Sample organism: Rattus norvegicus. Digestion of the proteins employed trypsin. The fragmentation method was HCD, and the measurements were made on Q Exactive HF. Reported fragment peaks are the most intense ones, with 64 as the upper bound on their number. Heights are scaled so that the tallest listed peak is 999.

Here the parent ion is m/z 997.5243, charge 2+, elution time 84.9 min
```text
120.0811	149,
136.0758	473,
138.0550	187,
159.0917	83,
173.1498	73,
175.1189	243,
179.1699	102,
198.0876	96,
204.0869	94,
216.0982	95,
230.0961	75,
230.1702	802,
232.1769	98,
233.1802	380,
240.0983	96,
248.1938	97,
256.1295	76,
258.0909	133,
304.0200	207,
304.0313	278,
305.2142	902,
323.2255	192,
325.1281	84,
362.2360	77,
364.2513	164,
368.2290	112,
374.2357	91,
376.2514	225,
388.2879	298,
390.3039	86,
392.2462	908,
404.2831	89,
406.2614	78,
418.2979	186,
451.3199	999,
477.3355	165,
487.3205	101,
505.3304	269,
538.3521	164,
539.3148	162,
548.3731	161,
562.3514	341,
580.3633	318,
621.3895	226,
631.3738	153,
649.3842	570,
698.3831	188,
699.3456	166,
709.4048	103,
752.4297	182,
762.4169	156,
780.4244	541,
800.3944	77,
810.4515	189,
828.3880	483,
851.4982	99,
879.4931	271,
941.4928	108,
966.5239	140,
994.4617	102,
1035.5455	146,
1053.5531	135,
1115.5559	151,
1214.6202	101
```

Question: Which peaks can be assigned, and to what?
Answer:
451.32 → y1 +K[TMTpro]
580.36 → y2 +E
709.40 → y3 +E
810.45 → y4 +T
941.49 → y5 +M
1115.56 → y7 +SS
1214.62 → y8 +V
392.25 → b1 +[TMTpro]-S
505.33 → b2 +L
562.35 → b3 +G
649.38 → b4 +S
780.42 → b5 +M
879.49 → b6 +V
966.52 → b7 +S
1053.55 → b8 +S
487.32 → b2-H2O
631.37 → b4-H2O
762.42 → b5-H2O
1035.55 → b8-H2O
364.25 → a1
477.34 → a2
621.39 → a4
752.43 → a5
851.50 → a6
305.21 → cleaved tag

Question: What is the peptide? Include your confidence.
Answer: [TMTpro]-SLGSMVSSMTEEK[TMTpro]
Reliability: secure

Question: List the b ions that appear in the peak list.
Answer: b1, b2, b3, b4, b5, b6, b7 and b8.

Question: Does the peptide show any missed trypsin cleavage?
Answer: None.